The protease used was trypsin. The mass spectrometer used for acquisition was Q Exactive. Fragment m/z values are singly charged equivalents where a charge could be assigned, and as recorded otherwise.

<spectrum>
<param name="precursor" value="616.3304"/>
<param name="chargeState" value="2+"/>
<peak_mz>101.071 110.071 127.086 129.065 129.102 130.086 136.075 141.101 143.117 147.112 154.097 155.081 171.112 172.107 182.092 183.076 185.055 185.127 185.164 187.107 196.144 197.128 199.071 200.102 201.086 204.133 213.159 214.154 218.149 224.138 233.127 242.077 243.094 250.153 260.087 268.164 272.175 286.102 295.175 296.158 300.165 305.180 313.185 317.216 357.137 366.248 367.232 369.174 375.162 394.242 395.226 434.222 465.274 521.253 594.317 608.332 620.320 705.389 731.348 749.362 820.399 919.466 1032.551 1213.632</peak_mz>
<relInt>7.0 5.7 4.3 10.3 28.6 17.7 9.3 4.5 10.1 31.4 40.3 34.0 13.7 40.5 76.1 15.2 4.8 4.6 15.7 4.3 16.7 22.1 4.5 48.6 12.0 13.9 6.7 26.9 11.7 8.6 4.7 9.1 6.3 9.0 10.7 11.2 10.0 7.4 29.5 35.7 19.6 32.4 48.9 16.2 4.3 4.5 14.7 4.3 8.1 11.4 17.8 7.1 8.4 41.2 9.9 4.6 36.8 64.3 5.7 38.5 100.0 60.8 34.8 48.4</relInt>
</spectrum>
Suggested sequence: QAIVAEVSESAK
Confidence: high
Close rivals: n/a
Modifications: none | Elemental formula: C52H90N14O20 | Theoretical neutral mass: 1230.6456 Da | Matched intensity: 65% | Cleavages seen: 10 of 11 | Order not fixed by the main ion series: Q1-A2
Interpreted peaks:
m/z 147.112: y1
m/z 218.149: y2
m/z 305.180: y3
m/z 434.222: y4
m/z 521.253: y5
m/z 620.320: y6
m/z 749.362: y7
m/z 820.399: y8
m/z 919.466: y9
m/z 1032.551: y10
m/z 200.102: b2
m/z 313.185: b3
m/z 129.102: y1-H2O
m/z 130.086: y1-NH3
m/z 731.348: y7-H2O
m/z 182.092: b2-H2O
m/z 183.076: b2-NH3
m/z 295.175: b3-H2O
m/z 296.158: b3-NH3
m/z 394.242: b4-H2O
m/z 395.226: b4-NH3
m/z 465.274: b5-H2O
m/z 594.317: b6-H2O
m/z 101.071: a1
m/z 172.107: a2
m/z 143.117: internal VA-CO
m/z 171.112: internal VA
m/z 185.127: internal AI
m/z 185.164: internal IV-CO
m/z 187.107: internal VS
m/z 201.086: internal AE
m/z 213.159: internal IV